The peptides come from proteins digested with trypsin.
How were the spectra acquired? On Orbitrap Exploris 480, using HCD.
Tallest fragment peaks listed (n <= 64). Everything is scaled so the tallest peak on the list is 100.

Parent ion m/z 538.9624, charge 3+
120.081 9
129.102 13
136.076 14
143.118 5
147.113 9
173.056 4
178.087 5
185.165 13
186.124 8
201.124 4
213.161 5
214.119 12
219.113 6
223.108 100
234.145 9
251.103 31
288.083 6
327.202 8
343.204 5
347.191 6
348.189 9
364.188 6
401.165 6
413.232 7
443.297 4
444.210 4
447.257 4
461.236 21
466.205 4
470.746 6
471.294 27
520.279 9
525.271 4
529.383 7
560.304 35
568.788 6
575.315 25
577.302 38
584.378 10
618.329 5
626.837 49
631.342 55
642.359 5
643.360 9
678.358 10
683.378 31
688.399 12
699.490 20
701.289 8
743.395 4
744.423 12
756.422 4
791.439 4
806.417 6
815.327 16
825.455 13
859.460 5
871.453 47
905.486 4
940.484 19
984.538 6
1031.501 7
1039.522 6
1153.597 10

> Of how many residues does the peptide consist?
The peptide is 16 residues long.

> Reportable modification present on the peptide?
Nope.

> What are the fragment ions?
{"147.113": "y1", "347.191": "y3", "461.236": "y4", "560.304": "y5", "631.342": "y6", "744.423": "y7", "859.460": "y8", "1031.501": "y10", "471.294": "b5", "584.378": "b6", "756.422": "b8", "871.453": "b9", "984.538": "b10", "129.102": "y1-H2O", "444.210": "y4-NH3", "443.297": "a5", "288.083": "int(GDD)", "401.165": "int(LGDD)"}

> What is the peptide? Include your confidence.
#1 KTAGILGDDLAVNAEK | confident
Apparently also in the isolation window: SYIVNVDHIGAVNSK [z=3] - y2 234.145, b2 251.103, y3 348.189, b3 364.188, y4 447.257, y6 575.315, b5 577.302, y7 688.399, y8 825.455, y9 940.484, y11 1153.597